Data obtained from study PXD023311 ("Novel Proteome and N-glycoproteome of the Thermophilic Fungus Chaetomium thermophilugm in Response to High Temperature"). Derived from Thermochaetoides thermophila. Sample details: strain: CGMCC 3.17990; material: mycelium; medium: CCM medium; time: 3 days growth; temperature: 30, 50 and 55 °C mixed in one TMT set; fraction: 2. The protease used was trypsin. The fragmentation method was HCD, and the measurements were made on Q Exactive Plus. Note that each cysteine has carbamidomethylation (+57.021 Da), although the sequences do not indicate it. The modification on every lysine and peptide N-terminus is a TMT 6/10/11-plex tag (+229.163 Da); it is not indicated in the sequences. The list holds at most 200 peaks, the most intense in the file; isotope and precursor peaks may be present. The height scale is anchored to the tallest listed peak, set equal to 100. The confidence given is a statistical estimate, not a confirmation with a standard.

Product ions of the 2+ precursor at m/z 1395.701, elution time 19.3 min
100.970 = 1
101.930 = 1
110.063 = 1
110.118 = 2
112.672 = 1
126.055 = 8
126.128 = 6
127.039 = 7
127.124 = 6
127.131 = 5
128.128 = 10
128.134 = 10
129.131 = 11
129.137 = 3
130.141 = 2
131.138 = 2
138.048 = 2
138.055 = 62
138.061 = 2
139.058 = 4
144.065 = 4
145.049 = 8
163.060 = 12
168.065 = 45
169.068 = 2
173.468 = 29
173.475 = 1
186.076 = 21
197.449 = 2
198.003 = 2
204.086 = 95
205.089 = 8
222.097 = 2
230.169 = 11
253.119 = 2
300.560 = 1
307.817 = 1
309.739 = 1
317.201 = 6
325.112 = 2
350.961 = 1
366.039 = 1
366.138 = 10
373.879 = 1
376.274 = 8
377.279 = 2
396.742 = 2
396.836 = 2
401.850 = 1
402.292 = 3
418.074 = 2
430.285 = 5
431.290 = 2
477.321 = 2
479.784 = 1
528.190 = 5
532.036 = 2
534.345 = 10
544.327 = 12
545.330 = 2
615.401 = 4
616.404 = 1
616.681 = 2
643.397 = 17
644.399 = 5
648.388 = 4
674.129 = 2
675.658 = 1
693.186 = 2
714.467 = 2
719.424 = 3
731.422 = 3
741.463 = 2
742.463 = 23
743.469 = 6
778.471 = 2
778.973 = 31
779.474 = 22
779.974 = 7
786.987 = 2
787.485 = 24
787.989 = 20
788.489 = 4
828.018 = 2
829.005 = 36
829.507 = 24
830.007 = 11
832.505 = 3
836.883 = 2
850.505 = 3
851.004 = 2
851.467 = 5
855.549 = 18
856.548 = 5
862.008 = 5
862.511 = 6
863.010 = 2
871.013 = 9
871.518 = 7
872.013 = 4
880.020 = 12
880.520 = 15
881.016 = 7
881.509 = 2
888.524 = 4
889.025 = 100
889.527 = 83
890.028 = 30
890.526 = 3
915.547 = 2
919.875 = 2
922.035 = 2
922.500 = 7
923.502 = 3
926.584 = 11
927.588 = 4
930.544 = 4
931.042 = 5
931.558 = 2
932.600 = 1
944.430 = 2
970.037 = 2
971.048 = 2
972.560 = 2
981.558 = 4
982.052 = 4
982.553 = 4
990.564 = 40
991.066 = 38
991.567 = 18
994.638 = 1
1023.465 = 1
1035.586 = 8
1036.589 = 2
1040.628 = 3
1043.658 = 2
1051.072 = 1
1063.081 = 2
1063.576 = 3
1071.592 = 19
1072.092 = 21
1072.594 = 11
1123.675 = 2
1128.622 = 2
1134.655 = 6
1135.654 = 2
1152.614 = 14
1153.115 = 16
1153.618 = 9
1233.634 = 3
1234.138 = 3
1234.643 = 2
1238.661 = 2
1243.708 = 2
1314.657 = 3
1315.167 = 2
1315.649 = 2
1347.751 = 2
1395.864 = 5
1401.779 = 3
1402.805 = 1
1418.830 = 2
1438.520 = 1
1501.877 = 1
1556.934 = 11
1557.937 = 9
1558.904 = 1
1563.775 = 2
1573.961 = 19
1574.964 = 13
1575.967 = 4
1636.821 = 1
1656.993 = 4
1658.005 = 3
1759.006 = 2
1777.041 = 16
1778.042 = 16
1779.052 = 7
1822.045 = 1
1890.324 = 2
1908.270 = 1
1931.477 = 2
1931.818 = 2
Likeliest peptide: SLNVVLAN[Glycan:HexNAc2Hex5]GTK
Probability: 0.90
Close rivals: -
Molecular formula: C110[13C]8H202N18[15N]2O55
Monoisotopic mass: 2789.3834 Da
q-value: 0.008
Protein: Putative FAD binding protein (CTHT_0046740, G0S9Q6)
Precursor neutral mass: 2789.387 Da
Peak annotations:
reporter ion: 126.128
reporter ion: 127.124
reporter ion: 127.131
reporter ion: 128.128
reporter ion: 128.134
reporter ion: 129.131
reporter ion: 129.137
reporter ion: 130.141
reporter ion: 131.138
HexNAc fragment: 138.055
HexNAc fragment isotope: 139.058
HexNAc fragment: 144.065
HexNAc-2H2O: 168.065
HexNAc-2H2O isotope: 169.068
HexNAc-H2O: 186.076
HexNAc: 204.086
HexNAc isotope: 205.089
tag ion: 230.169
b1: 317.201
HexHexNAc: 366.138
y1: 376.274
y1 isotope: 377.279
a2: 402.292
b2: 430.285
b2 isotope: 431.290
y2: 477.321
Hex2HexNAc: 528.190
y3: 534.345
b3: 544.327
b3 isotope: 545.330
a4: 615.401
a4 isotope: 616.404
b4: 643.397
b4 isotope: 644.399
y4: 648.388
a5: 714.467
y5: 719.424
b5: 742.463
b5 isotope: 743.469
Y0++: 787.485
Y0++ isotope: 787.989
Y0++ 2nd isotope: 788.489
y6: 832.505
b6: 855.549
b6 isotope: 856.548
Y1++: 889.025
Y1++ isotope: 889.527
Y1++ 2nd isotope: 890.028
Y1++ 3rd isotope: 890.526
b7: 926.584
b7 isotope: 927.588
Y2++: 990.564
Y2++ isotope: 991.066
Y2++ 2nd isotope: 991.567
b8: 1040.628
Y3++: 1071.592
Y3++ isotope: 1072.092
Y3++ 2nd isotope: 1072.594
Y4++: 1152.614
Y4++ isotope: 1153.115
Y4++ 2nd isotope: 1153.618
Y5++: 1233.634
Y5++ isotope: 1234.138
Y5++ 2nd isotope: 1234.643
Y0: 1573.961
Y0 isotope: 1574.964
Y0 2nd isotope: 1575.967
Y1: 1777.041
Y1 isotope: 1778.042
Y1 2nd isotope: 1779.052